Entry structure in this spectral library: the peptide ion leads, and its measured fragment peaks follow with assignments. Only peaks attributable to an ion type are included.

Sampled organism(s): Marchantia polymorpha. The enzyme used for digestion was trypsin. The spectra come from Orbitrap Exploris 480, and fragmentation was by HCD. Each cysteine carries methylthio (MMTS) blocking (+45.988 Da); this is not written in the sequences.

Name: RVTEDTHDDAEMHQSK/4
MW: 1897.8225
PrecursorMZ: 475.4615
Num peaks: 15
129.102 41 y1-H2O
250.134 23 y4(2+)
344.193 17 y3-H2O
345.176 22 y3-NH3
362.203 18 y3
399.836 34 y10(3+)
433.519 25 y11(3+)
477.717 23 b8(2+)
486.267 16 b4
499.263 33 y4
535.230 76 b9(2+)
570.748 54 b10(2+)
601.292 100 b5
635.271 39 b11(2+)
702.341 31 b6
Match probability: 0.99

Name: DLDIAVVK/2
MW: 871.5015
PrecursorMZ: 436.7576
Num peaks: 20
129.102 7 y1-H2O
130.086 5 y1-NH3
143.117 2 int AV-CO
147.113 13 y1
157.133 1 int IA-CO
171.113 2 int AV
185.128 2 int IA
201.123 100 a2
228.170 2 y2-H2O
229.118 18 b2
246.181 17 y2
270.181 1 int AVV
284.196 3 int IAV
300.155 27 int DIA
344.145 5 b3
345.249 6 y3
399.223 13 int DIAV
416.286 9 y4
529.369 8 y5
644.396 29 y6
Match probability: 0.99

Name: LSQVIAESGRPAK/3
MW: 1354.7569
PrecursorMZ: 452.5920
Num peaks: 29
129.102 8 y1-H2O
147.113 7 y1
157.133 9 int IA-CO
173.092 6 int AE-CO
173.128 24 a2
183.113 20 b2-H2O
185.128 8 int IA
185.165 21 int VI-CO
200.139 20 y2-H2O
201.087 7 int AE
201.123 18 b2
213.160 10 int VI
216.098 54 int SQ
228.134 10 int QV
311.171 7 b3-H2O
315.166 21 int SQV
315.202 8 y3
329.181 6 b3
408.221 19 y8(2+)
464.763 14 y9(2+)
514.298 8 y10(2+)
528.324 11 y5
569.321 7 y11-H2O(2+)
569.817 9 b11(2+)
615.357 43 y6
744.399 45 y7
815.436 100 y8
928.520 49 y9
1027.587 15 y10
Match probability: 0.99